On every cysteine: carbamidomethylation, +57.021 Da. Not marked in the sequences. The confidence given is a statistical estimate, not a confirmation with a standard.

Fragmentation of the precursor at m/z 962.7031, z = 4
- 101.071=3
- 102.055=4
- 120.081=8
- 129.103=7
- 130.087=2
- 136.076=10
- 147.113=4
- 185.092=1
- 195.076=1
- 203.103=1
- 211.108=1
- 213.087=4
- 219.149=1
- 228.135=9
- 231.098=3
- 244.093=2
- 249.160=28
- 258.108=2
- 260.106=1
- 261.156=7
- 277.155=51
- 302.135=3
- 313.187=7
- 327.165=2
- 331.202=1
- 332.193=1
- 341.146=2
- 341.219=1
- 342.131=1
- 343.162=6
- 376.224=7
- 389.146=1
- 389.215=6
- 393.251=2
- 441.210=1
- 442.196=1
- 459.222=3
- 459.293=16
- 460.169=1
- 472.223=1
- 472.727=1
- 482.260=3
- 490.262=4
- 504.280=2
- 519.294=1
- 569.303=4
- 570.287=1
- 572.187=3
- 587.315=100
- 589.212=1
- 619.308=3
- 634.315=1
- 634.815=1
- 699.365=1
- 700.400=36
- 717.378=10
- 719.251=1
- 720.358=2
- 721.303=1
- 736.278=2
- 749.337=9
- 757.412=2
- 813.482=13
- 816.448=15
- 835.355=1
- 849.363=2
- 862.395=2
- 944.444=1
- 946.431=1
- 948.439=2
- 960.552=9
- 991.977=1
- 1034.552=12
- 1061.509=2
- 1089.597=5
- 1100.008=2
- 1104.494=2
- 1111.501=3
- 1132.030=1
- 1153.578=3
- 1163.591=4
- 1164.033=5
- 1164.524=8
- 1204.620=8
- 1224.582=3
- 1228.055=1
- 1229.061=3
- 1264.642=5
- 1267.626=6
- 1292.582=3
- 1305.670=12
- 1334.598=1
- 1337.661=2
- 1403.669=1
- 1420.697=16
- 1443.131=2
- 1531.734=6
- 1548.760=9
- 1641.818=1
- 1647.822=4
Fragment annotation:
  147.11 y_1 +K
  459.29 y_4 +PSK
  717.38 y_6 +EE
  816.45 y_7 +V
  482.26 y_8++ +F
  1034.55 y_9 +A
  1163.59 y_10 +E
  1264.64 y_11 +T
  1104.49 y_19++
  749.34 b_6
  472.22 b_8++ +PP
  1153.58 b_10 +PL
  1267.63 b_11 +N
  634.32 b_11++
  1164.03 b_20++
  1228.06 b_21++ +Q
  1292.58 b_22++ +E
  129.10 y_1-H2O
  130.09 y_1-NH3
  699.37 y_6-H2O
  389.15 b_4-H2O
  1334.60 b_23-NH3++
  302.14 internal-TEA
  313.19 internal-PSK
  519.29 internal-PPPLN
  101.07 immonium Q
  102.06 immonium E
  120.08 immonium F
  136.08 immonium Y
  634.82 b_11++ M+1
Peptide matches:
1. N(deam)GSFWRPPPLNPYLHGM(ox)SEEQETEAFVEEPSKK - 85%
Mods: deamidation on N1 and oxidation on M17; Molecular formula: C172H251N43O56S; Theoretical neutral mass: 3846.7836 Da; Error: -0.1 ppm; Share of listed intensity explained: 26%; Bonds covered: 15 of 32; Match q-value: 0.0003; Order taken from the database: N1-R6, P9-L10, P12-L14, H15-E20, P30-K32

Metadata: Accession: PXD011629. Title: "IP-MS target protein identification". Sample details: material: SDS-PAGE gel band of immunoprecipitate; treatment: immunoprecipitation with monoclonal antibody; extract: antibody pull-down, in-gel digest. The protein sample was treated with trypsin for digestion. Tandem mass spectra were obtained by HCD.